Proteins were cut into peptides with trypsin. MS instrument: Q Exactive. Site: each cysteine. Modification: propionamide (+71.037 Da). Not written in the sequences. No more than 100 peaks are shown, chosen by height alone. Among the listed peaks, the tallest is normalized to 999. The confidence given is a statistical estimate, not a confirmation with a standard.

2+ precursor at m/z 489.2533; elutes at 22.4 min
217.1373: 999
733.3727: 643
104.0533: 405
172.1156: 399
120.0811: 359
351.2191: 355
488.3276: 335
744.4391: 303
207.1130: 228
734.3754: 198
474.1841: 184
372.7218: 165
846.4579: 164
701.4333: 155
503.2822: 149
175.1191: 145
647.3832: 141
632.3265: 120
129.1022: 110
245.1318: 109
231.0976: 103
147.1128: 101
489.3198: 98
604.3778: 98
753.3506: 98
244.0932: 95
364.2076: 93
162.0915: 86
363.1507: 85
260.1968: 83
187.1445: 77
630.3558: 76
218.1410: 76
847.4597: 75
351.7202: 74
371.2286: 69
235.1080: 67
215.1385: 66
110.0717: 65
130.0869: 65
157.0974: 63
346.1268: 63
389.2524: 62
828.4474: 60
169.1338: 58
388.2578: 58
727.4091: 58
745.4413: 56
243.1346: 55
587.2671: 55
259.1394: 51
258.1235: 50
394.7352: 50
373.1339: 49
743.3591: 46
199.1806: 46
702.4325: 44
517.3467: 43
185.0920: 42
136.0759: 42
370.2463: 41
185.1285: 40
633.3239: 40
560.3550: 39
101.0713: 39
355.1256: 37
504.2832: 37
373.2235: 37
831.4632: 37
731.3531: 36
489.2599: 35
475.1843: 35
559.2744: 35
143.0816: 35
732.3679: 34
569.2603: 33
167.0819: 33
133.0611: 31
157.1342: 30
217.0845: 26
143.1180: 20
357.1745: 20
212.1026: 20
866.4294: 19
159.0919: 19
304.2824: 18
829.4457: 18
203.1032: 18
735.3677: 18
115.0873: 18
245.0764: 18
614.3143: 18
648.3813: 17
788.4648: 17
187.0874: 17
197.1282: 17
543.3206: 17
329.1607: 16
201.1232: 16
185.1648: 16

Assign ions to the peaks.
y1 +K (147.1128) | y2 +I (260.1968) | y3 +Q (388.2578) | y4 +D (503.2822) | y5 +E (632.3265) | y6 +T (733.3727) | y7 +L (846.4579) | b2 +ML (245.1318) | y1-H2O (129.1022) | y1-NH3 (130.0869) | y3-H2O (370.2463) | y3-NH3 (371.2286) | y5-H2O (614.3143) | y7-H2O (828.4474) | a2 (217.1373) | int TED (346.1268) | int EDQ-H2O (355.1256) | int DQI (357.1745) | int EDQ (373.1339) | int TEDQ (474.1841) | Q immonium (101.0713) | M immonium (104.0533) | a2 isotope (218.1410) | int TEDQ isotope (475.1843) | y4 isotope (504.2832) | y5 isotope (633.3239) | y6 isotope (734.3754) | y7-H2O isotope (829.4457) | y7 isotope (847.4597)

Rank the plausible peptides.
MLTEDQIK
Probability: 99%
Alternative assignments: none

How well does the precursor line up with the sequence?
Error +2.2 ppm vs. calculated m/z 489.2522.

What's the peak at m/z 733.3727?
The m/z 733.3727 peak is y6, meaning the last 6 residues (TEDQIK), charge 1+.

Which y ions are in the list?
y1, y2, y3, y4, y5, y6 and y7.